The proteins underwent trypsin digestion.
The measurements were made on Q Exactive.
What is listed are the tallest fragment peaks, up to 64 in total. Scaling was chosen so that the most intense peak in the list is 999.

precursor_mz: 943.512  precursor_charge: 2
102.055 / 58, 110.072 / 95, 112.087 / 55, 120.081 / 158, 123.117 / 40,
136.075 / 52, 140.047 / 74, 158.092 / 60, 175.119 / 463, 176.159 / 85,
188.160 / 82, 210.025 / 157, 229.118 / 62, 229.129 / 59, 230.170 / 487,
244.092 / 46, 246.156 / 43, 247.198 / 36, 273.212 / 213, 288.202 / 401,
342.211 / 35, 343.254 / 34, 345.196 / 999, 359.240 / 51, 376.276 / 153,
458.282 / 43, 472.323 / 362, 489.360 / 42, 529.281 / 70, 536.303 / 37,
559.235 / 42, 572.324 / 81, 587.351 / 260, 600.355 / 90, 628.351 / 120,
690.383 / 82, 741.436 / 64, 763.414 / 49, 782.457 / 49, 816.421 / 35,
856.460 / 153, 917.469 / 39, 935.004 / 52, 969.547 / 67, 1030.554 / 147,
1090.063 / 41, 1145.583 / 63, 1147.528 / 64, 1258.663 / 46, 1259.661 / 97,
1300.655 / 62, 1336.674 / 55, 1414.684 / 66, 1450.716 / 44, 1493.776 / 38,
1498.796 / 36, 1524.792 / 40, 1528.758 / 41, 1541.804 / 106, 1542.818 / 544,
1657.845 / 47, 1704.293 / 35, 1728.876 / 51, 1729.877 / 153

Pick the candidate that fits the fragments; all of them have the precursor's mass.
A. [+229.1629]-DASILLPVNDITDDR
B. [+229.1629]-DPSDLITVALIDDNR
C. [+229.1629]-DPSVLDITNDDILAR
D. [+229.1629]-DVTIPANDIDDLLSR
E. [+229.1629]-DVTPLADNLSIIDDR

[+229.1629]-DPSVLDITNDDILAR, listed as C. Matched fragment ions of the b and y series: 3 for A, 5 for B, 18 for C, 3 for D and 3 for E.

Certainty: firm
Fragment matches:
175.119: y1
246.156: y2
359.240: y3
472.323: y4
587.351: y5
816.421: y7
917.469: y8
1030.554: y9
1145.583: y10
1258.663: y11
1541.804: y14
345.196: b1
529.281: b3
628.351: b4
741.436: b5
856.460: b6
969.547: b7
1414.684: b11
158.092: y1-NH3
229.129: y2-NH3
342.211: y3-NH3
1524.792: y14-NH3
600.355: a4
229.118: internal LD
112.087: R-NH3 immonium
230.170: cleaved tag